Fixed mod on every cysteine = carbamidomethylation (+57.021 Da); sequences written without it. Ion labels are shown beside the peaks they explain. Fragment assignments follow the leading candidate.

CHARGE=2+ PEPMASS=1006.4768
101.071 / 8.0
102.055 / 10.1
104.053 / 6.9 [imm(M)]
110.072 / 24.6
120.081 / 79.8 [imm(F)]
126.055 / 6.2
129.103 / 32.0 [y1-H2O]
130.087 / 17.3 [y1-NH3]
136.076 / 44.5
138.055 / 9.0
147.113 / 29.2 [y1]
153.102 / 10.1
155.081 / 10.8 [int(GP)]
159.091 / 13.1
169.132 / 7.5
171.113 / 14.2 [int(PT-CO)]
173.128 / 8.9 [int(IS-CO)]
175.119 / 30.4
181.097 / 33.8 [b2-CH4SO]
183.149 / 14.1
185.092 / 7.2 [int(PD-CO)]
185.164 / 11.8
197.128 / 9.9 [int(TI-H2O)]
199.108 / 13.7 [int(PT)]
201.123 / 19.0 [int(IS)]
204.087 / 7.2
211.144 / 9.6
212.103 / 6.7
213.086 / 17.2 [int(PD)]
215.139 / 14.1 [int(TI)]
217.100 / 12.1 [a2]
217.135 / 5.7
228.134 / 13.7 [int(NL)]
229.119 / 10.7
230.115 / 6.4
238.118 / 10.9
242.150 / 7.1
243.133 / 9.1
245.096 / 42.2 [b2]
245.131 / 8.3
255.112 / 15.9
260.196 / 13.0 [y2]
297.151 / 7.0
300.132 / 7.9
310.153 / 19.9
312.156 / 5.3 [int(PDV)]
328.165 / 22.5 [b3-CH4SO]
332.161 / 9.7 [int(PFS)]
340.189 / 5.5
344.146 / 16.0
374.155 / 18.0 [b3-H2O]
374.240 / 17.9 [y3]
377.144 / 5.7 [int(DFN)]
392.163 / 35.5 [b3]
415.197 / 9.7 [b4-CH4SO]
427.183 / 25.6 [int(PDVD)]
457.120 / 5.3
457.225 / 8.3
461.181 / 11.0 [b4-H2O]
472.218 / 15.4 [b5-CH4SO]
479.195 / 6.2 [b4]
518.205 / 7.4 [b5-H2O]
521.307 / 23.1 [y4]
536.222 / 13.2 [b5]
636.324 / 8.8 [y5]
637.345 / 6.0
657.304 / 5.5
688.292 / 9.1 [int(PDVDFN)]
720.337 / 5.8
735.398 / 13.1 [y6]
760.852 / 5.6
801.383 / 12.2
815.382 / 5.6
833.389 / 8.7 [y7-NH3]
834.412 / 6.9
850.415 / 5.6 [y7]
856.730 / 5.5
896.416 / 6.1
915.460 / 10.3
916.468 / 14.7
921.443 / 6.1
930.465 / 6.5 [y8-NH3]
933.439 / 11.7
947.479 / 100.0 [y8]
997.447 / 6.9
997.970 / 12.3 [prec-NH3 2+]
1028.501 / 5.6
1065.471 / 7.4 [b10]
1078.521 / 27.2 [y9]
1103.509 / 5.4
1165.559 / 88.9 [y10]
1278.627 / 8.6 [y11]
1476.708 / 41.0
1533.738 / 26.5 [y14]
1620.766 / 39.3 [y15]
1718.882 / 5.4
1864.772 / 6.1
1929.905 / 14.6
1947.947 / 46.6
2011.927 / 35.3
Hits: {"M[Oxidation]PFSGPTISMPDVDFNLK": "secure"}
Mods: oxidation on M1 | Formula: C90H138N20O28S2 | Calculated monoisotopic mass: 2010.9431 Da | Mass error: -2.0 ppm | Intensity explained: 61% | Bond coverage: 15 of 17 | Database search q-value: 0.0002 | Species: Danio rerio

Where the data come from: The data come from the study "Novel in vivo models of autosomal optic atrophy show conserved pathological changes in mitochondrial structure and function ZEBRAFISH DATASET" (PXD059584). The sample was taken from Danio rerio. The sample: material: larval heads. Digested with trypsin. Mass spectrometer: Q Exactive. Processing: isotope clusters collapsed and converted to charge 1; other peaks left as measured.